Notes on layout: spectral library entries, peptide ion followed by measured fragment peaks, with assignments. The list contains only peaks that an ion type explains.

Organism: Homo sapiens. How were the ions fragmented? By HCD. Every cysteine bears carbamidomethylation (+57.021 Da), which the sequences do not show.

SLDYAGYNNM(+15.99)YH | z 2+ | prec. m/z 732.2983
m/z=110.072, intensity=4.71, assignment=imm(H)
m/z=136.076, intensity=32.67, assignment=imm(Y)
m/z=156.077, intensity=18.15, assignment=y1
m/z=173.129, intensity=100.00, assignment=a2
m/z=201.124, intensity=45.68, assignment=b2
m/z=207.113, intensity=7.14, assignment=internal-YA-CO
m/z=229.118, intensity=2.93, assignment=internal-LD
m/z=235.108, intensity=4.04, assignment=internal-YA
m/z=251.103, intensity=39.36, assignment=internal-DY-CO
m/z=279.099, intensity=20.56, assignment=internal-DY
m/z=292.129, intensity=7.29, assignment=internal-YAG
m/z=316.151, intensity=83.74, assignment=b3
m/z=319.140, intensity=11.08, assignment=y2
m/z=350.134, intensity=10.14, assignment=internal-DYA
m/z=402.177, intensity=3.74, assignment=y3-CH4SO
m/z=407.157, intensity=2.94, assignment=internal-DYAG
m/z=466.176, intensity=7.62, assignment=y3
m/z=532.242, intensity=6.46, assignment=b5-H2O
m/z=580.211, intensity=14.72, assignment=y4
m/z=630.264, intensity=9.26, assignment=y5-CH4SO
m/z=694.263, intensity=16.54, assignment=y5
m/z=850.350, intensity=31.49, assignment=y7-CH4SO
m/z=857.316, intensity=14.15, assignment=y6
m/z=897.320, intensity=3.96, assignment=y7-NH3
m/z=914.342, intensity=51.56, assignment=y7
m/z=921.390, intensity=17.80, assignment=y8-CH4SO
m/z=985.383, intensity=33.52, assignment=y8
m/z=1084.446, intensity=2.92, assignment=y9-CH4SO
m/z=1148.446, intensity=11.70, assignment=y9
m/z=1263.473, intensity=12.04, assignment=y10
Certainty: secure, 99%

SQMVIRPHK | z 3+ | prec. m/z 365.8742
m/z=110.072, intensity=5.29, assignment=imm(H)
m/z=129.102, intensity=57.23, assignment=y1-H2O
m/z=130.086, intensity=32.08, assignment=y1-NH3
m/z=147.113, intensity=34.57, assignment=y1
m/z=198.087, intensity=4.92, assignment=b2-H2O
m/z=199.072, intensity=5.61, assignment=b2-NH3
m/z=203.121, intensity=65.72, assignment=internal-MV-CO
m/z=216.098, intensity=69.29, assignment=b2
m/z=231.115, intensity=22.50, assignment=internal-MV
m/z=235.118, intensity=7.89, assignment=internal-PH
m/z=325.707, intensity=20.06, assignment=y5++
m/z=360.199, intensity=6.52, assignment=precursor-NH3+++
m/z=375.241, intensity=42.92, assignment=y6++
m/z=381.224, intensity=17.21, assignment=y3
m/z=432.252, intensity=8.75, assignment=y7-NH3++
m/z=440.761, intensity=100.00, assignment=y7++
m/z=496.277, intensity=84.13, assignment=y8-NH3++
m/z=504.304, intensity=4.80, assignment=internal-IRPH
m/z=519.316, intensity=18.49, assignment=y4-H2O
m/z=537.325, intensity=28.20, assignment=y4
m/z=650.409, intensity=95.65, assignment=y5
m/z=749.477, intensity=42.43, assignment=y6
Certainty: secure, 99%

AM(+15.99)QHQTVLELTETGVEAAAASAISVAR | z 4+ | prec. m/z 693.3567
m/z=102.055, intensity=17.10, assignment=imm(E)
m/z=115.087, intensity=5.95, assignment=internal-AA-CO
m/z=129.102, intensity=7.34, assignment=internal-GV-CO
m/z=131.082, intensity=5.32, assignment=internal-TG-CO
m/z=143.081, intensity=8.00, assignment=internal-AA
m/z=157.097, intensity=6.52, assignment=internal-GV
m/z=159.076, intensity=8.81, assignment=internal-TG
m/z=175.119, intensity=15.66, assignment=y1
m/z=213.087, intensity=6.43, assignment=internal-TE-H2O
m/z=215.139, intensity=12.76, assignment=internal-LT
m/z=231.098, intensity=10.30, assignment=internal-TE
m/z=243.134, intensity=19.57, assignment=internal-LE
m/z=246.156, intensity=9.84, assignment=y2
m/z=258.145, intensity=7.35, assignment=internal-TGV
m/z=286.140, intensity=6.56, assignment=internal-GVE
m/z=332.145, intensity=5.54, assignment=internal-TET
m/z=345.225, intensity=18.64, assignment=y3
m/z=387.186, intensity=7.40, assignment=internal-ETGV
m/z=406.689, intensity=10.13, assignment=b7++
m/z=432.256, intensity=70.21, assignment=y4
m/z=463.231, intensity=17.87, assignment=b8++
m/z=518.747, intensity=6.99, assignment=b9-H2O++
m/z=527.753, intensity=32.03, assignment=b9++
m/z=545.340, intensity=81.69, assignment=y5
m/z=584.295, intensity=12.83, assignment=b10++
m/z=612.256, intensity=7.08, assignment=b5
m/z=616.377, intensity=54.20, assignment=y6
m/z=625.813, intensity=17.32, assignment=b11-H2O++
m/z=634.819, intensity=11.66, assignment=b11++
m/z=690.337, intensity=8.61, assignment=b12-H2O++
m/z=703.409, intensity=100.00, assignment=y7
m/z=713.300, intensity=12.40, assignment=b6
m/z=740.858, intensity=7.30, assignment=b13-H2O++
m/z=741.353, intensity=9.55, assignment=b13-NH3++
m/z=749.864, intensity=6.22, assignment=b13++
m/z=769.368, intensity=18.96, assignment=b14-H2O++
m/z=774.447, intensity=76.42, assignment=y8
m/z=778.373, intensity=7.10, assignment=b14++
m/z=794.362, intensity=8.28, assignment=b7-H2O
m/z=812.372, intensity=44.63, assignment=b7
m/z=827.911, intensity=5.86, assignment=b15++
m/z=845.484, intensity=64.06, assignment=y9
m/z=883.423, intensity=12.25, assignment=b16-H2O++
m/z=892.429, intensity=8.40, assignment=b16++
m/z=916.522, intensity=37.89, assignment=y10
m/z=918.948, intensity=6.86, assignment=b17-H2O++
m/z=925.455, intensity=29.30, assignment=b8
m/z=954.464, intensity=7.37, assignment=b18-H2O++
m/z=987.556, intensity=25.68, assignment=y11
m/z=1054.498, intensity=51.12, assignment=b9
m/z=1116.601, intensity=26.37, assignment=y12
m/z=1167.582, intensity=17.22, assignment=b10
Certainty: secure, 99%

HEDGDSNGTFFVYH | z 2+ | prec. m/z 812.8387
m/z=110.072, intensity=61.77, assignment=imm(H)
m/z=120.081, intensity=20.89, assignment=imm(F)
m/z=136.076, intensity=11.25, assignment=imm(Y)
m/z=138.066, intensity=2.23, assignment=y1-H2O
m/z=156.077, intensity=100.00, assignment=y1
m/z=239.115, intensity=13.53, assignment=a2
m/z=249.098, intensity=10.71, assignment=b2-H2O
m/z=249.123, intensity=2.05, assignment=internal-TF
m/z=267.109, intensity=37.50, assignment=b2
m/z=301.130, intensity=18.82, assignment=y2-H2O
m/z=319.141, intensity=66.31, assignment=y2
m/z=364.126, intensity=8.08, assignment=b3-H2O
m/z=382.136, intensity=10.17, assignment=b3
m/z=396.193, intensity=2.36, assignment=internal-TFF
m/z=418.209, intensity=11.93, assignment=y3
m/z=448.162, intensity=5.46, assignment=b9-H2O++
m/z=521.699, intensity=8.76, assignment=b10-H2O++
m/z=530.702, intensity=1.93, assignment=b10++
m/z=554.185, intensity=16.65, assignment=b5
m/z=565.279, intensity=7.19, assignment=y4
m/z=641.219, intensity=4.33, assignment=b6
m/z=712.349, intensity=1.82, assignment=y5
m/z=755.261, intensity=4.27, assignment=b7
m/z=794.274, intensity=4.49, assignment=b8-H2O
m/z=803.837, intensity=4.24, assignment=precursor-H2O++
m/z=895.324, intensity=7.67, assignment=b9-H2O
m/z=913.333, intensity=9.99, assignment=b9
m/z=1042.396, intensity=5.15, assignment=b10-H2O
m/z=1060.403, intensity=19.31, assignment=b10
m/z=1071.491, intensity=6.41, assignment=y9
m/z=1179.469, intensity=6.19, assignment=a11
m/z=1189.454, intensity=5.40, assignment=b11-H2O
m/z=1190.442, intensity=4.48, assignment=b11-NH3
m/z=1207.470, intensity=25.95, assignment=b11
m/z=1243.532, intensity=6.59, assignment=y11
m/z=1278.538, intensity=5.52, assignment=a12
m/z=1288.525, intensity=5.31, assignment=b12-H2O
m/z=1289.510, intensity=4.14, assignment=b12-NH3
m/z=1306.537, intensity=35.55, assignment=b12
m/z=1358.559, intensity=16.33, assignment=y12
m/z=1451.596, intensity=1.74, assignment=b13-H2O
m/z=1452.592, intensity=2.08, assignment=b13-H2O isotope
m/z=1469.601, intensity=23.56, assignment=b13
m/z=1487.613, intensity=4.76, assignment=y13
Certainty: secure, 99%

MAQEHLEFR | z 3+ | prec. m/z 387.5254
m/z=110.073, intensity=35.49, assignment=imm(H)
m/z=120.082, intensity=6.21, assignment=imm(F)
m/z=158.094, intensity=7.01, assignment=y1-NH3
m/z=175.092, intensity=38.83, assignment=a2
m/z=175.120, intensity=32.52, assignment=y1
m/z=200.105, intensity=37.69, assignment=internal-AQ
m/z=203.087, intensity=9.41, assignment=b2
m/z=240.100, intensity=9.63, assignment=internal-QE-H2O
m/z=249.100, intensity=12.66, assignment=internal-EH-H2O
m/z=251.154, intensity=6.74, assignment=internal-HL
m/z=258.111, intensity=4.19, assignment=internal-QE
m/z=267.111, intensity=10.45, assignment=internal-EH
m/z=305.164, intensity=8.62, assignment=y2-NH3
m/z=322.190, intensity=86.42, assignment=y2
m/z=329.149, intensity=7.83, assignment=internal-AQE
m/z=351.193, intensity=57.85, assignment=y5++
m/z=362.182, intensity=5.07, assignment=internal-EHL-H2O
m/z=377.161, intensity=4.59, assignment=internal-QEH-H2O
m/z=380.197, intensity=5.99, assignment=internal-EHL
m/z=395.170, intensity=3.91, assignment=internal-QEH
m/z=406.710, intensity=22.89, assignment=y6-H2O++
m/z=415.715, intensity=16.15, assignment=y6++
m/z=433.223, intensity=7.23, assignment=y3-H2O
m/z=451.234, intensity=68.14, assignment=y3
m/z=466.207, intensity=10.75, assignment=internal-AQEH
m/z=470.739, intensity=45.01, assignment=y7-H2O++
m/z=471.234, intensity=85.01, assignment=y7-NH3++
m/z=479.744, intensity=9.52, assignment=y7++
m/z=506.258, intensity=3.74, assignment=y8-H2O++
m/z=506.755, intensity=4.75, assignment=y8-NH3++
m/z=515.264, intensity=100.00, assignment=y8++
m/z=564.319, intensity=91.13, assignment=y4
m/z=684.352, intensity=5.19, assignment=y5-NH3
m/z=701.379, intensity=81.10, assignment=y5
m/z=812.413, intensity=12.63, assignment=y6-H2O
m/z=830.422, intensity=72.24, assignment=y6
Certainty: secure, 99%

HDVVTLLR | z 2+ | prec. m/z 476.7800
m/z=110.072, intensity=100.00, assignment=imm(H)
m/z=157.109, intensity=1.16, assignment=y1-H2O
m/z=158.093, intensity=4.62, assignment=y1-NH3
m/z=175.119, intensity=25.68, assignment=y1
m/z=187.108, intensity=2.12, assignment=internal-DV-CO
m/z=199.181, intensity=1.14, assignment=internal-LL-CO
m/z=201.124, intensity=1.43, assignment=internal-VT
m/z=215.103, intensity=1.84, assignment=internal-DV
m/z=215.139, intensity=3.04, assignment=internal-TL
m/z=225.099, intensity=3.45, assignment=a2
m/z=226.120, intensity=1.11, assignment=b4++
m/z=227.176, intensity=1.35, assignment=internal-LL
m/z=235.083, intensity=10.25, assignment=b2-H2O
m/z=253.094, intensity=56.59, assignment=b2
m/z=271.177, intensity=6.44, assignment=y2-NH3
m/z=282.181, intensity=1.89, assignment=internal-VVT-H2O
m/z=288.203, intensity=2.42, assignment=y2
m/z=300.192, intensity=2.40, assignment=internal-VVT
m/z=314.171, intensity=1.13, assignment=internal-DVV
m/z=334.151, intensity=19.53, assignment=b3-H2O
m/z=352.162, intensity=8.03, assignment=b3
m/z=384.261, intensity=3.58, assignment=y3-NH3
m/z=401.287, intensity=3.55, assignment=y3
m/z=413.277, intensity=1.26, assignment=internal-VVTL
m/z=415.218, intensity=2.05, assignment=internal-DVVT
m/z=451.230, intensity=2.48, assignment=b4
m/z=467.778, intensity=1.11, assignment=precursor-H2O++
m/z=485.309, intensity=2.79, assignment=y4-NH3
m/z=502.336, intensity=11.72, assignment=y4
m/z=534.267, intensity=2.23, assignment=b5-H2O
m/z=601.405, intensity=21.97, assignment=y5
m/z=647.351, intensity=2.18, assignment=b6-H2O
m/z=665.365, intensity=1.65, assignment=b6
m/z=700.473, intensity=48.46, assignment=y6
m/z=815.500, intensity=48.63, assignment=y7
Certainty: probable, 90%